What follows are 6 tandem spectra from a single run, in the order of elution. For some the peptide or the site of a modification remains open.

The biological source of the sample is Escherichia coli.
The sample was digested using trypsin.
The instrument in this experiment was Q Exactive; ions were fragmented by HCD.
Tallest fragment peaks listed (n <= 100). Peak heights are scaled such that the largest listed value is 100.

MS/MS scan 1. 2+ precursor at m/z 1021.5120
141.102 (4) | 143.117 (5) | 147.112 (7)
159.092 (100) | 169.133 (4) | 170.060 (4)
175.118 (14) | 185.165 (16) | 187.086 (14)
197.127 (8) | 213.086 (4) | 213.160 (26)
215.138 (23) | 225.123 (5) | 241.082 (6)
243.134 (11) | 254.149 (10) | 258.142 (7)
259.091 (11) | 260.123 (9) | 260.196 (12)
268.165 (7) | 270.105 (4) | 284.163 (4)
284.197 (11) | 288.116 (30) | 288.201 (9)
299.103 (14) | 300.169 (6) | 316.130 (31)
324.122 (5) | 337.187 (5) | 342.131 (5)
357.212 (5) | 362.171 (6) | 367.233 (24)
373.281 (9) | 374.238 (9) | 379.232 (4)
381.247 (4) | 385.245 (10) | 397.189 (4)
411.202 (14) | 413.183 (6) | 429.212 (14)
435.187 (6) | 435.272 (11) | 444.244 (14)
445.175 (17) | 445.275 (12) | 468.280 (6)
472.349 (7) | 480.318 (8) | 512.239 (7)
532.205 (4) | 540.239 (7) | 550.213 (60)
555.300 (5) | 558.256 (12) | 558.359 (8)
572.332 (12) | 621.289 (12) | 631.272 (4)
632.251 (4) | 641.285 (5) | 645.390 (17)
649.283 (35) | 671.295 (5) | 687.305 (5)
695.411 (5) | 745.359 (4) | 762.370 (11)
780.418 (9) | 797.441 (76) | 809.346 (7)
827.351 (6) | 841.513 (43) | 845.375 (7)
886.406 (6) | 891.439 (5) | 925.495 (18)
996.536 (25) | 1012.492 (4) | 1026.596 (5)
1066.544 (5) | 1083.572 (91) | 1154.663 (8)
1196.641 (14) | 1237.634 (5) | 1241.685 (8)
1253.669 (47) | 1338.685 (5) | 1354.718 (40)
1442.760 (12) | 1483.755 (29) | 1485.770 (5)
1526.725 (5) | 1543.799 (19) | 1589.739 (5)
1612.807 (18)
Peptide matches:
* ELWEETGISAQPQHFIR picked at isotope +1 (very high)
Assigned peaks: 159.092 (imm(W)), 175.118 (y1), 215.138 (a2), 225.123 (b2-H2O), 241.082 (internal-EE-H2O), 243.134 (b2), 259.091 (internal-EE), 288.201 (y2), 300.169 (internal-LW), 316.130 (internal-WE), 411.202 (b3-H2O), 429.212 (b3), 435.272 (y3), 445.175 (internal-WEE), 540.239 (b4-H2O), 555.300 (y4-NH3), 558.256 (b4), 572.332 (y4), 687.305 (b5), 780.418 (y6-NH3), 797.441 (y6), 827.351 (b7-H2O), 845.375 (b7), 891.439 (y15-NH3²⁺), 925.495 (y7), 996.536 (y8), 1012.492 (parent-NH3²⁺), 1066.544 (y9-NH3), 1083.572 (y9), 1196.641 (y10), 1253.669 (y11), 1354.718 (y12), 1483.755 (y13), 1589.739 (b14-NH3), 1612.807 (y14)

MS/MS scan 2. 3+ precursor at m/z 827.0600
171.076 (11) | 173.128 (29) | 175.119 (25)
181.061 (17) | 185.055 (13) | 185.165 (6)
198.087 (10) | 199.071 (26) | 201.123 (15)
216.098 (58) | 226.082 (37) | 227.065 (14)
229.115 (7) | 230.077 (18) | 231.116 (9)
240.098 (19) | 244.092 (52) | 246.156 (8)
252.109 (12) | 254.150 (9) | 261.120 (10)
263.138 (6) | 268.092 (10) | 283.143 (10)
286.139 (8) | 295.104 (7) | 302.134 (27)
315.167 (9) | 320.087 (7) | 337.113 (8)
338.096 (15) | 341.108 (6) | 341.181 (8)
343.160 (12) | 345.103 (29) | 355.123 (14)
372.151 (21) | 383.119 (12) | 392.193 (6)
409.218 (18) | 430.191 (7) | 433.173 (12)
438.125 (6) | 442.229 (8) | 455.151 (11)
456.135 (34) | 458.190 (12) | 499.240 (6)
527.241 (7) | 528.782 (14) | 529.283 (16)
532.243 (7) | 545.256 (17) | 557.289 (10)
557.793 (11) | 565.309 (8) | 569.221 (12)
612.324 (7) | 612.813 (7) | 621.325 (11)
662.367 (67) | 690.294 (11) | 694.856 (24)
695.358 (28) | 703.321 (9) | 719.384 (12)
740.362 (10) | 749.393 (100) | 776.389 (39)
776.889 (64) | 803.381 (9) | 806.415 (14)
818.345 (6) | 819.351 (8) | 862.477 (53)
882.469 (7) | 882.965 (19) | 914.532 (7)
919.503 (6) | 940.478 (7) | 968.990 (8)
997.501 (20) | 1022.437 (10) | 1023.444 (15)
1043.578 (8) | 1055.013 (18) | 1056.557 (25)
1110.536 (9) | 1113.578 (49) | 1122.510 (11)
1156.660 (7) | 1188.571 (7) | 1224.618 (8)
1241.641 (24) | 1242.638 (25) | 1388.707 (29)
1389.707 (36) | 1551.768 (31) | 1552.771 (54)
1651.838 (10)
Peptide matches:
* NEQDGGDLVYFQGH[Carbamidomethyl]ISPGVYAR (moderate)
Assigned peaks: 173.128 (internal-IS-CO), 175.119 (y1), 201.123 (internal-IS), 216.098 (a2), 226.082 (b2-H2O), 227.065 (b2-NH3), 230.077 (internal-DGG), 244.092 (b2), 246.156 (y2), 252.109 (internal-GH[Carbamidomethyl]), 254.150 (internal-PGV), 263.138 (internal-VY), 286.139 (internal-GDL), 341.181 (internal-SPGV), 343.160 (internal-GGDL), 345.103 (internal-DGGD), 355.123 (b3-NH3), 372.151 (b3), 392.193 (y3-NH3), 409.218 (y3), 528.782 (y9²⁺), 529.283 (y9²⁺ 13C), 557.289 (y10²⁺), 557.793 (y10²⁺ 13C), 565.309 (y5), 612.813 (y11-NH3²⁺), 621.325 (y11²⁺), 662.367 (y6), 694.856 (y12²⁺), 695.358 (y12²⁺ 13C), 749.393 (y7), 776.389 (y13²⁺), 776.889 (y13²⁺ 13C), 862.477 (y8), 882.469 (y15²⁺), 1056.557 (y9), 1113.578 (y10), 1224.618 (y11-NH3), 1241.641 (y11), 1242.638 (y11 13C), 1388.707 (y12), 1389.707 (y12 13C), 1551.768 (y13), 1552.771 (y13 13C)

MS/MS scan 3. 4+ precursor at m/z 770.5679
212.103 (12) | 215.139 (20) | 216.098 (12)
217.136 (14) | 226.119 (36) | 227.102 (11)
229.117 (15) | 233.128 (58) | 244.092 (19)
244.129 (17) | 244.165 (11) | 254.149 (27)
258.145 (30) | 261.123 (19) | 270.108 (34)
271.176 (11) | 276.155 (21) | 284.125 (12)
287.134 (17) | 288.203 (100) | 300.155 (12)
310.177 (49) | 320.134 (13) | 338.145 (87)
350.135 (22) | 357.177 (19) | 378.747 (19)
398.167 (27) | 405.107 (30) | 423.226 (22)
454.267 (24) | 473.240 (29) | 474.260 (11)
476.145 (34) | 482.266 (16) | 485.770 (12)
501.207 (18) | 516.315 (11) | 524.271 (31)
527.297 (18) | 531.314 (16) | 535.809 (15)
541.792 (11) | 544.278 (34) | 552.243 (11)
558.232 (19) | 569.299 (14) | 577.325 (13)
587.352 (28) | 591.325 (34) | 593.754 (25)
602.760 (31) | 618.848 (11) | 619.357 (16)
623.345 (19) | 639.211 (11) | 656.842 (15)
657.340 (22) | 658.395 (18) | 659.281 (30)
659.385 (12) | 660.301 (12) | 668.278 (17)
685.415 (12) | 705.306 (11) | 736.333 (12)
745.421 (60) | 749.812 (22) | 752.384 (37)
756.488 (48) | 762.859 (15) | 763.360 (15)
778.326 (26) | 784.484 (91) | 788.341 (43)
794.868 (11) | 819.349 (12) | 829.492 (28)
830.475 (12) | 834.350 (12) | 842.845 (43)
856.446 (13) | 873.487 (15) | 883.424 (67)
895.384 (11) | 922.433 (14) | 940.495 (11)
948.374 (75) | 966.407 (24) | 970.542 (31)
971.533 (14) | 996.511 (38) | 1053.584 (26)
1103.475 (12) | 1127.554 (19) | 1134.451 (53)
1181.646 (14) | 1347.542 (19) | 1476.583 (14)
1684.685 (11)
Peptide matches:
* AHEYGFNFHTMYGEPYWC[Carbamidomethyl]EDAYYK picked at isotope +1 (very high)
Assigned peaks: 284.125 (internal-GEP), 310.177 (y2), 320.134 (b3-H2O), 338.145 (b3), 350.135 (internal-EYG), 405.107 (internal-C[Carbamidomethyl]ED), 473.240 (y3), 476.145 (internal-C[Carbamidomethyl]EDA), 501.207 (b4), 544.278 (y4), 552.243 (b9²⁺), 558.232 (b5), 593.754 (b10-H2O²⁺), 602.760 (b10²⁺), 659.281 (b11-H2O²⁺), 668.278 (b11²⁺), 705.306 (b6), 749.812 (b12²⁺), 778.326 (b13²⁺), 788.341 (y6), 819.349 (b7), 842.845 (b14²⁺), 948.374 (y7), 966.407 (b8), 1103.475 (b9), 1134.451 (y8), 1684.685 (b14)

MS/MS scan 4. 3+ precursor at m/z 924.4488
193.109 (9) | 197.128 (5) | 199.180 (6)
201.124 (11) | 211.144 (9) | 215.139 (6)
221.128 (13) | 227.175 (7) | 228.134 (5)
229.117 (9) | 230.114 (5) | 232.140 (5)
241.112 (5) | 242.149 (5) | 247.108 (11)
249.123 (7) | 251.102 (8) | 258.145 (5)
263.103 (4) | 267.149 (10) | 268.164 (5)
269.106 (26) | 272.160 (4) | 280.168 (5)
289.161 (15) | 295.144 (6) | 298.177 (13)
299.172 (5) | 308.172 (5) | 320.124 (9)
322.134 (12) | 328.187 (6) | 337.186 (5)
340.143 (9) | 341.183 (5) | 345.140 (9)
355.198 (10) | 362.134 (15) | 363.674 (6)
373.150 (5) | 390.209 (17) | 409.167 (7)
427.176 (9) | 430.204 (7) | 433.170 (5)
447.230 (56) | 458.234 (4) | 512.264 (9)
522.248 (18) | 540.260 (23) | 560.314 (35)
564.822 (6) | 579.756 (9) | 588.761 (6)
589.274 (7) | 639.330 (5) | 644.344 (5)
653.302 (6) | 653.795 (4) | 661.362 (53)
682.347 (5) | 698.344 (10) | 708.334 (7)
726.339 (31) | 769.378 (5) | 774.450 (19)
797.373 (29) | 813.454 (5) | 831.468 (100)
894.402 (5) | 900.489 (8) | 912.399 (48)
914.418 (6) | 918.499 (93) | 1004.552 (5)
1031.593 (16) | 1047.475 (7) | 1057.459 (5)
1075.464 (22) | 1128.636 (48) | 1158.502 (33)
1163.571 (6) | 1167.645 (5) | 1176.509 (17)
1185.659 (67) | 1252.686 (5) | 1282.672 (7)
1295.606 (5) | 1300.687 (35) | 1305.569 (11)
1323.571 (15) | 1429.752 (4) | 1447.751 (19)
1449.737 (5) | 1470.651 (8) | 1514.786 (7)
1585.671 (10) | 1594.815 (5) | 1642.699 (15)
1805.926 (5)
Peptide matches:
* HMASLWADYTFFDGPLSGLTLGTGGR picked at isotope +1 (very high)
Assigned peaks: 197.128 (internal-LT-H2O), 201.124 (internal-SL), 211.144 (internal-PL), 215.139 (internal-LT), 221.128 (internal-TF-CO), 232.140 (y2), 241.112 (a2), 249.123 (internal-TF), 258.145 (internal-LSG), 263.103 (internal-FD), 267.149 (internal-FF-CO), 268.164 (internal-GPL), 269.106 (b2), 272.160 (internal-ASL), 289.161 (y3), 295.144 (internal-FF), 298.177 (internal-PLS), 320.124 (internal-FDG), 322.134 (b3-H2O), 340.143 (b3), 355.198 (internal-GPLS), 363.674 (b6²⁺), 373.150 (internal-WAD), 390.209 (y4), 409.167 (b4-H2O), 427.176 (b4), 430.204 (y5-NH3), 447.230 (y5), 512.264 (a5), 522.248 (b5-H2O), 540.260 (b5), 560.314 (y6), 564.822 (y12²⁺), 579.756 (b10-H2O²⁺), 588.761 (b10²⁺), 661.362 (y7), 698.344 (a6), 708.334 (b6-H2O), 726.339 (b6), 769.378 (a7), 774.450 (y8), 797.373 (b7), 813.454 (y9-H2O), 831.468 (y9), 900.489 (y10-H2O), 912.399 (b8), 918.499 (y10), 1047.475 (a9), 1057.459 (b9-H2O), 1075.464 (b9), 1128.636 (y12), 1158.502 (b10-H2O), 1163.571 (y22-H2O²⁺), 1167.645 (y13-H2O), 1176.509 (b10), 1185.659 (y13), 1282.672 (y14-H2O), 1300.687 (y14), 1305.569 (b11-H2O), 1323.571 (b11), 1429.752 (y15-H2O), 1447.751 (y15), 1470.651 (b12), 1585.671 (b13), 1594.815 (y16), 1642.699 (b14)

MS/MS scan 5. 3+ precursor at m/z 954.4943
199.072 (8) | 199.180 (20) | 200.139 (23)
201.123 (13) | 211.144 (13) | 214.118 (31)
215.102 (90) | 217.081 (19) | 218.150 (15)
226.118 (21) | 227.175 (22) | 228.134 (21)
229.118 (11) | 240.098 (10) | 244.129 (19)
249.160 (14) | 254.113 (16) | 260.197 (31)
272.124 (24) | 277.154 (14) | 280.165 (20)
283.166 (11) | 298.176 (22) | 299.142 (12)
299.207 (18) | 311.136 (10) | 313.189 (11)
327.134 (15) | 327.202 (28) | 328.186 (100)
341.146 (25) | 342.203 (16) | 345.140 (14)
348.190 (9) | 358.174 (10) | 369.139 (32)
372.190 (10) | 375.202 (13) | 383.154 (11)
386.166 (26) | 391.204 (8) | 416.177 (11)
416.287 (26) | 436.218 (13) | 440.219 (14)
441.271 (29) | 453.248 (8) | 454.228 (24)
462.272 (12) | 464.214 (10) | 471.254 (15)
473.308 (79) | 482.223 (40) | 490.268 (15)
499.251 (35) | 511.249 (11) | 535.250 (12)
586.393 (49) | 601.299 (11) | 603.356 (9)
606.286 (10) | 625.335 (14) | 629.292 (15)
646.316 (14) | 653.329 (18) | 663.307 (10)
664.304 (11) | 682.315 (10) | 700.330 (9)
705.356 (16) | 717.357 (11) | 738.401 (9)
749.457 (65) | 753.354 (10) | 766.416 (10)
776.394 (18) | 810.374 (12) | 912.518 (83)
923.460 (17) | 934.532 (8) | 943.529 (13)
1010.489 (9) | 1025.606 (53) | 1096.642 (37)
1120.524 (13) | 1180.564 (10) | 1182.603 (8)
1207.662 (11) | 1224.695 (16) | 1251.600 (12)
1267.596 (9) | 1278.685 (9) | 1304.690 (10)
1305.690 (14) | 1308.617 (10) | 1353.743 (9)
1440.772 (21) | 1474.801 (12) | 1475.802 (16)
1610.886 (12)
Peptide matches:
* N[Deamidated]GVNLFAGDKYAGLSEQALYYIGGVIK (moderate)
Assigned peaks: 214.118 (internal-GGV), 228.134 (internal-IGG), 244.129 (a3), 254.113 (b3-H2O), 260.197 (y2), 272.124 (b3), 313.189 (internal-QAL), 327.202 (internal-VNL), 345.140 (internal-SEQ), 348.190 (internal-ALY), 358.174 (a4), 369.139 (b4-NH3), 372.190 (internal-AGDK), 375.202 (internal-NLF), 386.166 (b4), 416.177 (internal-SEQA), 416.287 (y4), 440.219 (internal-LYY), 464.214 (internal-GDKY), 471.254 (a5), 473.308 (y5), 482.223 (b5-NH3), 499.251 (b5), 586.393 (y6), 629.292 (b6-NH3), 646.316 (b6), 700.330 (b7-NH3), 717.357 (b7), 749.457 (y7), 912.518 (y8), 1025.606 (y9), 1096.642 (y10), 1180.564 (b11), 1207.662 (y11-NH3), 1224.695 (y11), 1251.600 (b12), 1308.617 (b13), 1353.743 (y12), 1440.772 (y13), 1610.886 (y15)

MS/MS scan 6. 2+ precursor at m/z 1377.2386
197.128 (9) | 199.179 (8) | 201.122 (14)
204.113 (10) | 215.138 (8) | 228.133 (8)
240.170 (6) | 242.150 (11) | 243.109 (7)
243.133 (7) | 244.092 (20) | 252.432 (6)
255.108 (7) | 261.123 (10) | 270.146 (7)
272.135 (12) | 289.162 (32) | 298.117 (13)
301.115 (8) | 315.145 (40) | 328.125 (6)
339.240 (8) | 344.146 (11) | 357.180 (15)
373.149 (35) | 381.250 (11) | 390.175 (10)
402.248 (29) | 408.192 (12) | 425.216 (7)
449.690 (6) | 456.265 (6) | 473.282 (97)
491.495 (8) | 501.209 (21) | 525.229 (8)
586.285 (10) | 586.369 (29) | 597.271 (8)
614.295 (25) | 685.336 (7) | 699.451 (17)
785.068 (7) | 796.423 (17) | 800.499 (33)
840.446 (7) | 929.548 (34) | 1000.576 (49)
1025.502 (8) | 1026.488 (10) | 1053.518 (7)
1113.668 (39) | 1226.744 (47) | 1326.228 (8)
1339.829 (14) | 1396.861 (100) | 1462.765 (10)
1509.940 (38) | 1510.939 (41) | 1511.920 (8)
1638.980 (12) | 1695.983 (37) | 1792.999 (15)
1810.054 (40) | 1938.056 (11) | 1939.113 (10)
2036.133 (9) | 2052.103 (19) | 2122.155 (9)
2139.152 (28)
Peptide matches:
* DAWQLSNQNGEIGLLLAETLIALNR picked at isotope +1 (very high)
Assigned peaks: 197.128 (internal-TL-H2O), 201.122 (internal-LS), 215.138 (internal-TL), 228.133 (internal-LN), 242.150 (internal-QL), 243.109 (internal-NQ), 243.133 (internal-EI), 272.135 (y2-NH3), 289.162 (y2), 301.115 (internal-NGE), 315.145 (internal-WQ), 357.180 (internal-GEIG), 373.149 (b3), 402.248 (y3), 456.265 (y4-NH3), 473.282 (y4), 501.209 (b4), 586.369 (y5), 597.271 (b5-NH3), 614.295 (b5), 699.451 (y6), 800.499 (y7), 929.548 (y8), 1000.576 (y9), 1113.668 (y10), 1226.744 (y11), 1339.829 (y12), 1396.861 (y13), 1509.940 (y14), 1510.939 (y14 13C), 1638.980 (y15), 1695.983 (y16), 1792.999 (y17-NH3), 1810.054 (y17), 2122.155 (y20-NH3), 2139.152 (y20)